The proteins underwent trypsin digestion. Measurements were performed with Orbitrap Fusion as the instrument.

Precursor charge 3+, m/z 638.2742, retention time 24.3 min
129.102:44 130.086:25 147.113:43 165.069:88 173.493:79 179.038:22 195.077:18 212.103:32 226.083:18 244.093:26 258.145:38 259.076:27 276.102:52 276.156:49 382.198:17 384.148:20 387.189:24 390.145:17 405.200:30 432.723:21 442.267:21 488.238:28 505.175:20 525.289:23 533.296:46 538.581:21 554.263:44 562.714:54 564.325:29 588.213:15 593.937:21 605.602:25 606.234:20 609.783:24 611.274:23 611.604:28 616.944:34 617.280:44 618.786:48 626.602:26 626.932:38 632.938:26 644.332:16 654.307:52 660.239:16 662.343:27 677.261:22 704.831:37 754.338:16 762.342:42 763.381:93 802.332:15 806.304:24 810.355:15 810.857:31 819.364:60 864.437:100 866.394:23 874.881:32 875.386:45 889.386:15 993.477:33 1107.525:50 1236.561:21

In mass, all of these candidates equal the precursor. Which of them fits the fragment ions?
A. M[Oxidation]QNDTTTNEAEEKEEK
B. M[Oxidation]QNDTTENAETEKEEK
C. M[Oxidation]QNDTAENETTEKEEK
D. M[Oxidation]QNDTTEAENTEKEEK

Candidate C: M[Oxidation]QNDTAENETTEKEEK. Number of matched b and y ions: 12 for A, 14 for B, 23 for C and 14 for D.

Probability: 99%
Matched peaks: 129.102 is y1-H2O, 130.086 is y1-NH3, 147.113 is y1, 212.103 is b2-CH4SO, 226.083 is int. EN-H2O, 244.093 is int. EN, 258.145 is y2-H2O, 259.076 is b2-NH3, 276.102 is b2, 276.156 is y2, 382.198 is y6++, 387.189 is y3-H2O, 390.145 is b3, 405.200 is y3, 432.723 is y7++, 488.238 is y8-H2O++, 505.175 is b4, 533.296 is y4, 554.263 is y9++, 588.213 is b5-H2O, 609.783 is y10-H2O++, 616.944 is precursor-CH4SO+++, 617.280 is precursor-CH4SO+++ 13C, 618.786 is y10++, 644.332 is y5-H2O, 654.307 is y11++, 660.239 is b6-NH3, 662.343 is y5, 677.261 is b6, 704.831 is y12++, 762.342 is y13++, 763.381 is y6, 806.304 is b7, 810.355 is y14-H2O++, 810.857 is y14-NH3++, 819.364 is y14++, 864.437 is y7, 874.881 is y15-NH3++, 875.386 is y15-NH3++ 13C, 993.477 is y8, 1107.525 is y9, 1236.561 is y10